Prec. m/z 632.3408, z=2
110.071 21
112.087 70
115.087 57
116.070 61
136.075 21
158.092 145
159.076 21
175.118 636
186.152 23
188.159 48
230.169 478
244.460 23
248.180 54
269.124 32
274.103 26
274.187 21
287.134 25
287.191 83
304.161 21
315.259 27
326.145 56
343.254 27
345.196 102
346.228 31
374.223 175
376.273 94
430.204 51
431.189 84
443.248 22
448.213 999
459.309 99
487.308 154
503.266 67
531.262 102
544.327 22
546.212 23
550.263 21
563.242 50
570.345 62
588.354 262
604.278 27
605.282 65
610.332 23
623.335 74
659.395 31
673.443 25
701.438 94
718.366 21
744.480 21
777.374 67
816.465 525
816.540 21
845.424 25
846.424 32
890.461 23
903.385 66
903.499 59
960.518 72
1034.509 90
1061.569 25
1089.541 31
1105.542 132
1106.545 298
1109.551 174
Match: (+229.16)-GSITLDSGER, high
Modified residues: a TMT 6/10/11-plex tag on the N-terminus
Molecular formula: C49[13C]4H91N14[15N]O20
Calculated monoisotopic mass: 1262.6669 Da
Precursor mass error: +0.1 ppm
Bonds covered: 9 of 9
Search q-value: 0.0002
Protein: EF-hand domain-containing protein (CHLRE_14g609202v5, A0A2K3CX80)
Measured neutral mass: 1262.667 Da
Assigned peaks: 175.118 = y1+, 304.161 = y2+, 448.213 = y4+, 563.242 = y5+, 777.374 = y7+, 890.461 = y8+, 287.191 = b1+, 374.223 = b2+, 487.308 = b3+, 588.354 = b4+, 701.438 = b5+, 816.465 = b6+, 903.499 = b7+, 960.518 = b8+, 158.092 = y1-NH3+, 287.134 = y2-NH3+, 430.204 = y4-H2O+, 431.189 = y4-NH3+, 546.212 = y5-NH3+, 570.345 = b4-H2O+, 346.228 = a2+, 459.309 = a3+, 673.443 = a5+, 623.335 = prec-H2O++, 274.103 = int SGE, 443.248 = int ITLD, 112.087 = immonium R-NH3, 230.169 = whole tag

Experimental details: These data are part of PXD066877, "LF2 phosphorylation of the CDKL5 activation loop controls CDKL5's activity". Taxonomy: Chlamydomonas reinhardtii. Sample details: method: TMT 6-plex, Q Exactive Plus. For digestion, trypsin was used. Precursor fragmentation: HCD.